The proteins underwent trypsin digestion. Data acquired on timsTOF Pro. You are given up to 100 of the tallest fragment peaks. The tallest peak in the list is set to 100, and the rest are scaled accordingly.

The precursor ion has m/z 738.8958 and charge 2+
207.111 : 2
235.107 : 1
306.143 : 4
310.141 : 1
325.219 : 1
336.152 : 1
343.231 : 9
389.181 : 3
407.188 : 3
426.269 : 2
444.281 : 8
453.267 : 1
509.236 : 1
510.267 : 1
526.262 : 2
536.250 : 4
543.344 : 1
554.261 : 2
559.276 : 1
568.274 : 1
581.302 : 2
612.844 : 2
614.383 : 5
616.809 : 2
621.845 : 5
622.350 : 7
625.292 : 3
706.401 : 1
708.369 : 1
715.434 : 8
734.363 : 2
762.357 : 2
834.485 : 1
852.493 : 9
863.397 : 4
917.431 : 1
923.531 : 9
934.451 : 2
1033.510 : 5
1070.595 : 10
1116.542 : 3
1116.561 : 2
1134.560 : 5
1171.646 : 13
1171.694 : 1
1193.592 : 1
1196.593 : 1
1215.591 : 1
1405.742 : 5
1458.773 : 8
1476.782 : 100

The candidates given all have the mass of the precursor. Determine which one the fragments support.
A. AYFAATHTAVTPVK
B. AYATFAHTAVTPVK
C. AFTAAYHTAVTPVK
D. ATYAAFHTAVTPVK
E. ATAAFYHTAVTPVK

Option B. For the b and y ions, the match counts are 15 for A, 21 for B, 13 for C, 16 for D and 13 for E.

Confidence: 0.99
Fragment ions: y3 343.23, y4 444.28, y5 543.34, y6 614.38, y7 715.43, y8 852.49, y9 923.53, y10 1070.60, y11 1171.65, y12++ 621.85, y13 1405.74, b2 235.11, b3 306.14, b4 407.19, b5 554.26, b6 625.29, b7 762.36, b8 863.40, b9 934.45, b10 1033.51, b11 1134.56, y4-H2O 426.27, y8-H2O 834.49, y9-H2O++ 453.27, y12-H2O++ 612.84, b4-H2O 389.18, b5-H2O 536.25, b11-H2O 1116.54, a2 207.11, a5 526.26, a7 734.36, precursor 1476.78, y12++ iso1 622.35